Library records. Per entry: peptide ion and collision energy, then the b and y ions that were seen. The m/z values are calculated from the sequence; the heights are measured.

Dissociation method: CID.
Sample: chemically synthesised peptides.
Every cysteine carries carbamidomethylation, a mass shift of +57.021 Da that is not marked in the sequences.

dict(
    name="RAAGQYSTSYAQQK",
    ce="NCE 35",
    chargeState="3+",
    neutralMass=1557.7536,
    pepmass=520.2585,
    peaks=[(147.113,1,"y1+"),(228.146,1,"b2+"),(237.637,1,"y4++"),(242.635,6,"b5++"),(275.171,10,"y2+"),(299.183,1,"b3+"),(319.169,12,"y5++"),(324.167,12,"b6++"),(356.204,1,"b4+"),(362.685,22,"y6++"),(367.683,55,"b7++"),(403.230,45,"y3+"),(413.209,32,"y7++"),(418.206,16,"b8++"),(456.725,25,"y8++"),(461.723,50,"b9++"),(474.267,84,"y4+"),(484.263,21,"b5+"),(538.256,7,"y9++"),(543.254,41,"b10++"),(578.773,100,"b11++"),(602.286,1,"y10++"),(630.796,1,"y11++"),(637.330,84,"y5+"),(642.802,30,"b12++"),(647.326,25,"b6+"),(666.315,2,"y12++"),(706.831,65,"b13++"),(724.362,67,"y6+"),(734.358,17,"b7+"),(825.410,35,"y7+"),(835.406,11,"b8+"),(912.442,10,"y8+"),(922.438,7,"b9+"),(1075.505,1,"y9+"),(1156.538,1,"b11+")]
)

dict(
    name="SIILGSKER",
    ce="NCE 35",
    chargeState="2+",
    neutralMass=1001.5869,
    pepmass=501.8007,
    peaks=[(175.119,20,"y1+"),(201.123,23,"b2+"),(260.148,1,"y4++"),(288.659,4,"y5++"),(304.162,4,"y2+"),(314.207,37,"b3+"),(345.201,27,"y6++"),(350.224,1,"b7++"),(401.743,100,"y7++"),(427.292,7,"b4+"),(432.257,5,"y3+"),(484.313,40,"b5+"),(519.289,9,"y4+"),(571.345,1,"b6+"),(576.310,86,"y5+"),(689.394,67,"y6+"),(699.440,2,"b7+"),(802.478,28,"y7+"),(828.483,18,"b8+"),(915.562,4,"y8+")]
)

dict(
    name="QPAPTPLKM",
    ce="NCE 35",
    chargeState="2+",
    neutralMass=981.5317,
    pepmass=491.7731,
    peaks=[(150.058,45,"y1+"),(226.119,4,"b2+"),(278.153,100,"y2+"),(295.173,2,"y5++"),(297.156,5,"b3+"),(343.699,44,"y6++"),(379.217,40,"y7++"),(391.237,13,"y3+"),(394.208,1,"b4+"),(417.248,19,"b8++"),(589.338,5,"y5+"),(592.309,4,"b6+"),(686.391,34,"y6+"),(705.393,12,"b7+"),(757.428,9,"y7+"),(833.488,11,"b8+"),(854.480,1,"y8+")]
)

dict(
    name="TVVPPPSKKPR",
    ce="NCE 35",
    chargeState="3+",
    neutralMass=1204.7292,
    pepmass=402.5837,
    peaks=[(175.119,1,"y1+"),(200.637,1,"y3++"),(201.123,26,"b2+"),(264.684,1,"y4++"),(272.172,1,"y2+"),(300.192,9,"b3+"),(308.200,1,"y5++"),(356.727,1,"y6++"),(397.245,1,"b4+"),(403.742,1,"b8++"),(405.253,1,"y7++"),(453.780,67,"y8++"),(467.790,1,"b9++"),(494.297,1,"b5+"),(503.314,100,"y9++"),(516.316,1,"b10++"),(528.362,1,"y4+"),(552.848,2,"y10++"),(615.394,1,"y5+"),(678.382,1,"b7+"),(712.446,1,"y6+"),(806.477,1,"b8+"),(809.499,1,"y7+")]
)

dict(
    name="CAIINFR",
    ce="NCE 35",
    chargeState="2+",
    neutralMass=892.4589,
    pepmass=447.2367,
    peaks=[(175.119,1,"y1+"),(232.075,40,"b2+"),(275.161,1,"y4++"),(322.187,8,"y2+"),(331.703,2,"y5++"),(345.159,71,"b3+"),(367.221,1,"y6++"),(436.230,32,"y3+"),(458.243,5,"b4+"),(549.314,100,"y4+"),(572.286,2,"b5+"),(662.398,90,"y5+"),(719.354,1,"b6+"),(733.436,4,"y6+")]
)

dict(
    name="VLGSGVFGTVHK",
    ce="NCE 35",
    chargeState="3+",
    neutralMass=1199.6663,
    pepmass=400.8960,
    peaks=[(142.589,1,"y2++"),(242.648,1,"y4++"),(270.181,1,"b3+"),(284.172,1,"y2+"),(357.213,1,"b4+"),(383.240,3,"y3+"),(394.227,1,"y7++"),(414.235,2,"b5+"),(422.737,3,"y8++"),(466.253,3,"y9++"),(494.764,100,"y10++"),(513.303,3,"b6+"),(527.788,2,"b11++"),(541.309,6,"y5+"),(551.306,63,"y11++"),(660.372,1,"b7+"),(688.378,9,"y6+"),(717.393,1,"b8+"),(787.446,1,"y7+"),(818.441,1,"b9+"),(844.468,1,"y8+"),(917.509,1,"b10+"),(931.500,1,"y9+"),(988.521,1,"y10+")]
)

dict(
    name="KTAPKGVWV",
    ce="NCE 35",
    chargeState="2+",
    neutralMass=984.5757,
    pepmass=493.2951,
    peaks=[(230.150,8,"b2+"),(294.679,1,"y5++"),(301.187,14,"b3+"),(304.166,23,"y2+"),(343.205,8,"y6++"),(398.240,4,"b4+"),(403.234,6,"y3+"),(434.756,83,"b8++"),(526.335,8,"b5+"),(583.356,1,"b6+"),(588.350,5,"y5+"),(682.425,35,"b7+"),(685.403,33,"y6+"),(756.440,39,"y7+"),(857.488,100,"y8+"),(868.504,12,"b8+")]
)

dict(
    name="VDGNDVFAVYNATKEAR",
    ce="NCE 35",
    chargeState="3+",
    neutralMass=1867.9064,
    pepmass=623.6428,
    peaks=[(188.103,1,"y3++"),(215.103,5,"b2+"),(246.156,3,"y2+"),(252.150,1,"y4++"),(272.124,1,"b3+"),(338.193,1,"y6++"),(375.199,1,"y3+"),(386.167,2,"b4+"),(395.214,1,"y7++"),(476.746,7,"y8++"),(501.194,3,"b5+"),(503.294,2,"y4+"),(526.280,5,"y9++"),(561.799,15,"y10++"),(600.262,3,"b6+"),(604.341,4,"y5+"),(635.333,44,"y11++"),(675.378,1,"y6+"),(684.867,20,"y12++"),(742.381,23,"y13++"),(747.331,1,"b7+"),(747.865,1,"b14++"),(789.421,2,"y7+"),(799.402,7,"y14++"),(812.386,2,"b15++"),(818.368,1,"b8+"),(827.913,100,"y15++"),(885.426,57,"y16++"),(917.436,1,"b9+"),(952.485,1,"y8+"),(1051.553,1,"y9+"),(1080.500,1,"b10+"),(1122.590,1,"y10+"),(1194.543,1,"b11+"),(1269.659,1,"y11+")]
)

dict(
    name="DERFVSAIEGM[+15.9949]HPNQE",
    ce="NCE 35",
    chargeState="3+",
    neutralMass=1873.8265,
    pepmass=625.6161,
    peaks=[(201.093,6,"b3++"),(245.077,16,"b2+"),(276.119,9,"y2+"),(324.161,2,"b5++"),(386.158,3,"y6++"),(390.162,5,"y3+"),(401.178,7,"b3+"),(403.196,19,"b7++"),(414.669,12,"y7++"),(459.738,31,"b8++"),(479.190,26,"y8++"),(487.215,67,"y4+"),(524.259,52,"b9++"),(535.732,13,"y9++"),(548.246,6,"b4+"),(552.770,81,"b10++"),(571.251,16,"y10++"),(614.767,25,"y11++"),(647.315,17,"b5+"),(664.301,5,"y12++"),(694.817,59,"b12++"),(734.347,9,"b6+"),(743.343,9,"b13++"),(771.309,12,"y6+"),(800.365,69,"b14++"),(805.384,52,"b7+"),(815.886,14,"y14++"),(828.331,48,"y7+"),(864.394,100,"b15++"),(880.407,2,"y15++"),(918.468,29,"b8+"),(957.373,34,"y8+"),(1047.510,9,"b9+"),(1070.457,3,"y9+"),(1104.532,11,"b10+"),(1141.494,1,"y10+"),(1228.526,1,"y11+"),(1251.567,1,"b11+"),(1388.626,1,"b12+")]
)

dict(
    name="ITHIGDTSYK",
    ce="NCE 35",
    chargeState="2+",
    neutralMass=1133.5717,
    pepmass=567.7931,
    peaks=[(215.139,2,"b2+"),(310.176,2,"y2+"),(352.198,15,"b3+"),(392.198,1,"y7++"),(397.208,1,"y3+"),(413.209,1,"b8++"),(460.727,100,"y8++"),(465.282,12,"b4+"),(494.740,2,"b9++"),(498.256,13,"y4+"),(511.251,17,"y9++"),(522.303,2,"b5+"),(613.283,2,"y5+"),(637.330,8,"b6+"),(670.304,40,"y6+"),(738.378,1,"b7+"),(783.388,24,"y7+"),(825.410,1,"b8+"),(920.447,11,"y8+"),(988.473,2,"b9+"),(1021.495,1,"y9+")]
)

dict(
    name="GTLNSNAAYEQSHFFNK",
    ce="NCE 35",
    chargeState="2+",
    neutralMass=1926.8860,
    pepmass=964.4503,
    peaks=[(272.160,1,"b3+"),(386.203,2,"b4+"),(408.224,29,"y3+"),(473.235,5,"b5+"),(518.746,1,"y8++"),(555.293,40,"y4+"),(587.278,8,"b6+"),(600.278,3,"y9++"),(658.315,7,"b7+"),(671.315,3,"y11++"),(687.308,2,"b13++"),(692.352,31,"y5+"),(728.336,14,"y12++"),(729.353,10,"b8+"),(779.383,67,"y6+"),(828.874,42,"y14++"),(834.376,2,"b15++"),(885.416,33,"y15++"),(891.398,26,"b16++"),(892.416,23,"b9+"),(907.442,44,"y7+"),(1021.458,6,"b10+"),(1036.485,82,"y8+"),(1149.517,6,"b11+"),(1199.548,100,"y9+"),(1236.549,6,"b12+"),(1270.585,97,"y10+"),(1341.622,51,"y11+"),(1373.608,32,"b13+"),(1455.665,24,"y12+"),(1520.676,29,"b14+"),(1542.697,16,"y13+"),(1656.740,5,"y14+"),(1667.745,21,"b15+"),(1781.788,5,"b16+")]
)

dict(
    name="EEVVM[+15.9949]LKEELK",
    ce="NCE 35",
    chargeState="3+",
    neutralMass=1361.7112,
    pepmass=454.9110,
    peaks=[(147.113,3,"y1+"),(195.123,3,"y3++"),(259.092,2,"b2+"),(260.197,14,"y2+"),(323.692,7,"y5++"),(358.161,2,"b3+"),(380.234,20,"y6++"),(389.239,3,"y3+"),(453.752,3,"y7++"),(457.229,1,"b4+"),(487.747,3,"b8++"),(503.286,97,"y8++"),(518.282,17,"y4+"),(552.820,100,"y9++"),(604.265,1,"b5+"),(608.810,2,"b10++"),(617.342,3,"y10++"),(646.377,4,"y5+"),(717.349,1,"b6+"),(759.461,1,"y6+"),(845.444,1,"b7+"),(974.486,1,"b8+"),(1103.529,1,"b9+")]
)